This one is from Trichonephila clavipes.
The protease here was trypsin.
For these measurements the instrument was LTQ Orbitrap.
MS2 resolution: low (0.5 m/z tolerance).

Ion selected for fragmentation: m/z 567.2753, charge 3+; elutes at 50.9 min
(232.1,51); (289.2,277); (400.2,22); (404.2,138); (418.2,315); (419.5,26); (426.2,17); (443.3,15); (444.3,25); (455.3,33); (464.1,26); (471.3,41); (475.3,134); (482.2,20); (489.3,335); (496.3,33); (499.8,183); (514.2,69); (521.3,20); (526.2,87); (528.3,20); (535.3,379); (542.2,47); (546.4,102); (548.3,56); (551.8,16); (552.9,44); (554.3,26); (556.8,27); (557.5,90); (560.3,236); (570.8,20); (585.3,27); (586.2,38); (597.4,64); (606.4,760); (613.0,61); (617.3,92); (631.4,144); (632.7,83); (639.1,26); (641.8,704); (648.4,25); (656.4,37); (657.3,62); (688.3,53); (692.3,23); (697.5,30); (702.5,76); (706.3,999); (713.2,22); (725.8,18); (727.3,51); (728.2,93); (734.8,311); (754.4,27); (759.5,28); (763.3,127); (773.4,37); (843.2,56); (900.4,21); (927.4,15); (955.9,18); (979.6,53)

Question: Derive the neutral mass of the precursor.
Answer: 1698.804 Da, found by subtracting 1.00728 from the m/z and multiplying the difference by 3.

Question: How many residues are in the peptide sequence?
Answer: The peptide has 20 residues.

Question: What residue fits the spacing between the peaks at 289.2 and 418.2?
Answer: The peaks are 129.0 apart, matching glutamate (E) with residue mass 129.0.

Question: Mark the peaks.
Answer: b17++ (706.3), b15++ (606.4), b16++ (641.8), b13++ (535.3), y5 (489.3), y4 (418.2), b18++ (734.8), y3 (289.2), y6 (560.3), b12++ (499.8), y7 (631.4), b19++ or y19-H2O++ (763.3), y8 (702.5), y2 (232.1), y5-H2O (471.3), y9 (773.4), b19-H2O++ (754.4), b6 (554.3), y4-H2O (400.2), b11 (927.4)

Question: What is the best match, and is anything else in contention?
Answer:
1. RGPGGESGASAAAAAAEGGR (very strong, 99%)

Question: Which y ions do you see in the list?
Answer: y2, y3, y4, y5, y6, y7, y8 and y9.

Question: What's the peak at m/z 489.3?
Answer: The annotation at m/z 489.3 is y5, which stands for the last 5 residues (AEGGR), charge 1+.

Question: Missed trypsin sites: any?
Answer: 1: after R1.